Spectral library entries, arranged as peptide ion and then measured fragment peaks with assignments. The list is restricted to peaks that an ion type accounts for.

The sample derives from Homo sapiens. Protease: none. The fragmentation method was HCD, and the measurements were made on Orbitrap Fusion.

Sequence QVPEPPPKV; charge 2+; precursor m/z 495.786
84.044 129 immonium E-H2O
84.081 237 immonium K-NH3
101.071 92 a1
118.086 80 y1
200.139 999 a2
210.124 214 b2-H2O
228.134 504 b2
246.181 116 y2
323.208 130 int PPK
324.155 94 int PEP
343.234 203 y3
382.221 175 y7(2+)
440.286 507 y4
537.340 939 y5
763.434 343 y7
Reliability: very strong

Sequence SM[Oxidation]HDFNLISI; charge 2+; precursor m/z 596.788
86.096 817 immonium L/I
110.071 151 immonium H
120.081 99 immonium F
132.102 244 y1
201.124 123 y2-H2O
219.134 999 y2
253.093 150 int HD
423.164 128 b4-CH4SO
431.182 76 b7(2+)
487.160 118 b4
487.724 197 b8(2+)
488.225 200 b8(2+) M+1
514.206 71 int HDFN
531.240 165 b9(2+)
531.742 215 b9(2+) M+1
634.228 103 b5
684.273 95 b6-CH4SO
748.272 225 b6
797.357 90 b7-CH4SO
833.358 71 a7
861.355 645 b7
974.439 693 b8
Reliability: very strong

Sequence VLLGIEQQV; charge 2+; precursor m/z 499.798
84.044 285 immonium E-H2O
86.096 999 immonium L/I
101.071 188 immonium Q
118.086 280 y1
143.118 190 int LG-CO
171.113 102 int LG
185.165 338 a2
213.160 322 b2
228.134 140 y2-H2O
229.118 154 y2-NH3
240.098 178 int EQ-H2O
246.145 103 y2
258.109 68 int EQ
284.197 113 int LLG
326.244 72 b3
357.177 63 y3-NH3
383.265 168 b4
468.355 98 a5
485.236 61 y4-H2O
486.220 72 y4-NH3
496.349 284 b5
503.246 135 y4
625.392 90 b6
753.450 96 b7
786.435 126 y7
881.508 214 b8
Reliability: very strong

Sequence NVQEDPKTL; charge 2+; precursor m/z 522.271
84.044 196 immonium E-H2O
84.080 322 immonium K-NH3
86.096 304 immonium L/I
88.039 287 immonium D
101.071 194 immonium Q
132.101 148 y1
186.123 999 a2
214.118 380 b2
215.139 144 y2-H2O
226.155 604 int PK
406.712 106 y7-H2O(2+)
415.716 193 y7(2+)
458.297 553 y4
513.267 116 parent-H2O(2+)
573.322 95 y5
702.366 189 y6
812.414 121 y7-H2O
813.401 149 y7-NH3
830.424 535 y7
Reliability: very strong

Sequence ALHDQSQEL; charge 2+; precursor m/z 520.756
84.044 580 immonium E-H2O
86.096 999 immonium L/I
101.071 174 immonium Q
102.055 301 immonium E
110.071 599 immonium H
132.102 934 y1
157.133 122 a2
243.134 834 y2-H2O
251.150 146 int LH
253.093 405 int HD
261.144 212 y2
304.177 149 b3-H2O
322.187 344 b3
381.151 131 int HDQ
437.214 287 b4
446.201 123 b8-H2O(2+)
446.694 279 b8-NH3(2+)
455.206 916 b8(2+)
511.748 268 parent-H2O(2+)
512.244 335 parent-NH3(2+)
565.272 403 b5
634.294 157 b6-H2O
652.304 312 b6
762.352 239 b7-H2O
780.362 892 b7
892.380 121 b8-NH3
909.404 865 b8
Reliability: very strong

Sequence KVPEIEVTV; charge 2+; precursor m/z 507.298
84.044 80 immonium E-H2O
84.081 263 immonium K-NH3
86.096 259 immonium L/I
102.055 118 immonium E
118.086 731 y1
201.124 224 y2-H2O
219.134 999 y2
228.171 208 b2
340.187 273 b6-NH3(2+)
447.246 84 y4
448.759 66 b8(2+)
469.230 320 int PEIE
567.351 134 b5
568.299 163 int PEIEV
696.393 151 b6
786.424 93 y7
795.461 236 b7
896.508 78 b8
Reliability: very strong